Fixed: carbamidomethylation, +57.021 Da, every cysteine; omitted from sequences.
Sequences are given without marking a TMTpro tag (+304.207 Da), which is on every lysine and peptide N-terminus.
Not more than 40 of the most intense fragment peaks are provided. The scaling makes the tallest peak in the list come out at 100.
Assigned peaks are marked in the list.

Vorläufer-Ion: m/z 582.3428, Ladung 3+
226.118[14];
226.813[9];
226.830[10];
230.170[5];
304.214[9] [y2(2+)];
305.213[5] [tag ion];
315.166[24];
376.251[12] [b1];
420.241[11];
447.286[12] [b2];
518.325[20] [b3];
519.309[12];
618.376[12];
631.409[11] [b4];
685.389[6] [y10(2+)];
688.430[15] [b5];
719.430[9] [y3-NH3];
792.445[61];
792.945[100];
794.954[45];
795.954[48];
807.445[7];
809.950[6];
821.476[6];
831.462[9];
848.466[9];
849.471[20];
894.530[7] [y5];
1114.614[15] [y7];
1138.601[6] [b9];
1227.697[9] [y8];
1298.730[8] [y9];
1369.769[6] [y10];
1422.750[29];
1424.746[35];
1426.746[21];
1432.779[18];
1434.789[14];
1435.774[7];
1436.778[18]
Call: AAALGYGTEKR
Probability: 99%
Modifications: only the fixed ones
Chemical formula: C65[13C]14H131N17[15N]4O22
Cleavages seen: 7 of 10
From protein: Serine protein kinase (prkA, Q6MR70)
Protein positions: 102-112

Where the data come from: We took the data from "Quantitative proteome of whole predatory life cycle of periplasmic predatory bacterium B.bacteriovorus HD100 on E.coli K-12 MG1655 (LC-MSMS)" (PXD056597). The biological material was derived from Bdellovibrio bacteriovorus HD100. The sample: strain: HD100 and K-12 MG1655; material: cell pellet; genotype: wild type; medium: Ca/HEPES buffer. Protease: trypsin. Tandem mass spectra were obtained on Orbitrap Fusion Lumos.